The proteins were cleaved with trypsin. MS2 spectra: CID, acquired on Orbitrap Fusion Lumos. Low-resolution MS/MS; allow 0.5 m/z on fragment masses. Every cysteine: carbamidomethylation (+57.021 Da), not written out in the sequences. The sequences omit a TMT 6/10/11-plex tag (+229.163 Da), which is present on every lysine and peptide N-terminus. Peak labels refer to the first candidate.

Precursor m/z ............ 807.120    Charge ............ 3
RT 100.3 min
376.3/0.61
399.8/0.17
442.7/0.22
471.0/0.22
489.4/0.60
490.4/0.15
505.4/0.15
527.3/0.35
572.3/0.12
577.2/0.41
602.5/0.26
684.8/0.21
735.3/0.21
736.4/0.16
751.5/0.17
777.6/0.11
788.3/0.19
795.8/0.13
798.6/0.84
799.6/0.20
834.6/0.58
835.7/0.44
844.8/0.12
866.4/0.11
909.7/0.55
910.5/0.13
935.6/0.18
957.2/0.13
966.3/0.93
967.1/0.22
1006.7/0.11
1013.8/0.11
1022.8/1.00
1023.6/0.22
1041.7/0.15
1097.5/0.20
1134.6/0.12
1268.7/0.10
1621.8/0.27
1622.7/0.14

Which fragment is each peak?
| m/z | ion |
|---|---|
| 376.3 | y1 |
| 489.4 | y2 |
| 602.5 | y3 |
| 798.6 | y5 |
| 399.8 | y5++ |
| 1041.7 | y7 |
| 572.3 | b3 |
| 735.3 | b4 |
| 834.6 | b5 |
| 935.6 | b6 |
| 1006.7 | b7 |
| 1134.6 | b8 |
| 1621.8 | b12 |
| 909.7 | b14++ |
| 966.3 | b15++ |
| 1022.8 | b16++ |
| 957.2 | b15-H2O++ |
| 1013.8 | b16-H2O++ |
| 490.4 | y2 isotope |
| 799.6 | y5 isotope |
| 1622.7 | b12 isotope |

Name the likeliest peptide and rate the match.
TQLYVTAQDEDQPVLLK (99%)

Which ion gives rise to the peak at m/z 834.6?
m/z 834.6 is due to b5, that is, the first 5 residues (TQLYV), charge 1+.

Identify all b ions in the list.
b3, b4, b5, b6, b7, b8, b12, b14, b15 and b16.

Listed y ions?
y1, y2, y3, y5 and y7.